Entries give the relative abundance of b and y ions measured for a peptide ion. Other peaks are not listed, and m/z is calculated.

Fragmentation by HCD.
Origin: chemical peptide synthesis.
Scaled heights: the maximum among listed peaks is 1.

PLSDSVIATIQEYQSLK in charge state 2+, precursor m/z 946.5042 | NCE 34
```
- 1293.705:0.42 y11
- 1254.658:0.17 b12
- 1180.621:0.75 y10
- 1109.584:0.55 y9
- 1008.536:0.43 y8
- 895.452:0.48 y7
- 767.393:0.39 y6
- 638.351:0.35 y5
- 599.304:0.24 b6
- 500.235:0.40 b5
- 475.287:0.19 y4
- 413.203:0.69 b4
- 347.229:0.45 y3
- 298.176:0.73 b3
- 260.197:0.23 y2
- 211.144:0.87 b2
- 147.113:1.00 y1
```

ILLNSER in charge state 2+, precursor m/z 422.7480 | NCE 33
```
- 731.405:0.39 y6
- 618.321:1.00 y5
- 505.237:0.22 y4
- 391.194:0.08 y3
- 304.162:0.04 y2
- 227.175:0.29 b2
- 175.119:0.26 y1
```

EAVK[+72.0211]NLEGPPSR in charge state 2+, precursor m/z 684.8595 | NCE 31
```
- 1069.564:0.31 y9
- 856.441:0.03 b7
- 755.405:0.20 y7
- 727.398:0.04 b6
- 642.321:0.40 y6
- 597.804:0.05 b11^2+
- 535.285:0.23 y9^2+
- 513.278:0.44 y5
- 500.271:0.16 b4
- 457.235:0.12 b8^2+
- 456.257:0.39 y4
- 359.204:0.09 y3
- 300.155:0.24 b3
- 262.151:0.10 y2
- 201.087:1.00 b2
- 175.119:0.94 y1
```

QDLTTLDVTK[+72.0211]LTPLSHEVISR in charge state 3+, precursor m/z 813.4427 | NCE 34
```
- 1251.706:0.36 y11
- 1138.621:0.60 y10
- 1037.574:1.00 y9
- 940.528:0.18 y16^2+
- 940.521:0.18 y8
- 827.437:0.29 y7
- 740.405:0.14 y6
- 569.814:0.12 y10^2+
- 519.291:0.29 y9^2+
- 474.303:0.20 y4
- 375.235:0.15 y3
- 357.177:0.30 b3
- 244.093:0.51 b2
- 175.119:0.87 y1
```

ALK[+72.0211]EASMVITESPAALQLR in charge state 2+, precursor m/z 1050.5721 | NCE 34
```
- 1715.900:0.16 y16
- 1586.857:0.22 y15
- 1515.820:0.33 y14
- 1428.788:0.29 y13
- 1297.747:0.67 y12
- 1198.679:1.00 y11
- 1085.595:0.62 y10
- 984.547:0.31 y9
- 855.505:0.47 y8
- 803.397:0.09 b7
- 768.473:0.42 y7
- 529.346:0.10 y4
- 514.287:0.14 b4
- 385.245:0.44 b3
- 288.203:0.21 y2
- 185.128:0.15 b2
- 175.119:0.85 y1
```

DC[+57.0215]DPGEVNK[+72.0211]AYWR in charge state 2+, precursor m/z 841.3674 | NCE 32
```
- 1406.670:0.11 y11
- 1291.643:0.80 y10
- 1194.590:0.22 y9
- 1137.569:0.11 y8
- 1008.526:0.45 y7
- 909.458:0.52 y6
- 795.415:0.21 y5
- 754.312:0.02 b12^2+
- 703.839:0.05 y11^2+
- 646.325:1.00 y10^2+
- 595.299:0.37 y4
- 524.262:0.29 y3
- 455.233:0.02 y6^2+
- 361.198:0.24 y2
- 175.119:0.52 y1
```

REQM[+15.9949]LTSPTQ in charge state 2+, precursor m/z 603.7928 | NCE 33
```
- 1060.509:0.28 b9
- 862.409:1.00 b7
- 775.377:0.29 b6
- 674.329:0.19 b5
- 646.341:0.10 y6
- 561.245:0.12 b4
- 432.209:0.21 y4
- 414.210:0.09 b3
- 388.192:0.07 b6^2+
- 345.177:0.69 y3
- 248.124:0.29 y2
- 147.076:0.63 y1
```

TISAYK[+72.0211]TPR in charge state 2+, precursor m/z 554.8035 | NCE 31
```
- 894.468:1.00 y7
- 807.436:0.16 y6
- 736.399:0.20 y5
- 736.388:0.20 b6
- 573.336:0.24 y4
- 404.222:0.03 y6^2+
- 373.219:0.26 y3
- 373.208:0.26 b4
- 368.703:0.13 y5^2+
- 368.697:0.13 b6^2+
- 302.171:0.08 b3
- 272.172:0.12 y2
- 215.139:0.67 b2
- 175.119:0.57 y1
```